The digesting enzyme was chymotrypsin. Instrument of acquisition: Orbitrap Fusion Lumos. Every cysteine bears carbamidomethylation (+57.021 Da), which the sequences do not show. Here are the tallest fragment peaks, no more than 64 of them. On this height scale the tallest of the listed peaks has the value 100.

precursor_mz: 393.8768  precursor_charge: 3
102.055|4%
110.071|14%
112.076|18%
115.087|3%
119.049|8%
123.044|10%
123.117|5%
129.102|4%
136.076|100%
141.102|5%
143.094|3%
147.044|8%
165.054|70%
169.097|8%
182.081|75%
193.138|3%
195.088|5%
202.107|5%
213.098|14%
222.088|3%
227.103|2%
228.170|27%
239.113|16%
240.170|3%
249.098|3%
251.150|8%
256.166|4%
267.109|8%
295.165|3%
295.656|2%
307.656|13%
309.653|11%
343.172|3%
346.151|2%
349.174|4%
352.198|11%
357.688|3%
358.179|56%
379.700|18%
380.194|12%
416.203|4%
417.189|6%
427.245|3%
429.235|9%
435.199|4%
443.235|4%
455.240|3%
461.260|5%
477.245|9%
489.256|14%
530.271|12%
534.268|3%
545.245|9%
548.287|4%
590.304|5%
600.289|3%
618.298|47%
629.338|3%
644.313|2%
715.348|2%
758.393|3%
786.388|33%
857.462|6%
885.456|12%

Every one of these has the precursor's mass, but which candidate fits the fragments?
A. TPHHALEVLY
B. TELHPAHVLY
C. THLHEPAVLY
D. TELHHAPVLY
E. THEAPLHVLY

Choice C, THLHEPAVLY. For the b and y ions, the match counts are 5 for A, 5 for B, 12 for C, 7 for D and 6 for E.

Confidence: firm, 99%
Fragment ions: y1 = 182.081, y2 = 295.165, b2 = 239.113, b3 = 352.198, b4 = 489.256, b5 = 618.298, b5++ = 309.653, b6 = 715.348, b6++ = 358.179, b7 = 786.388, b8 = 885.456, b8++ = 443.235, b5-H2O = 600.289, b6-H2O++ = 349.174, a4 = 461.260, a5 = 590.304, a7 = 758.393, a8 = 857.462, internal PA-CO = 141.102, internal PA = 169.097, internal EP = 227.103, internal HE-H2O = 249.098, internal HL = 251.150, internal HE = 267.109, internal LHE = 380.194, internal HEPA = 435.199, internal LHEP = 477.245, imm E = 102.055, imm H = 110.071, imm Y = 136.076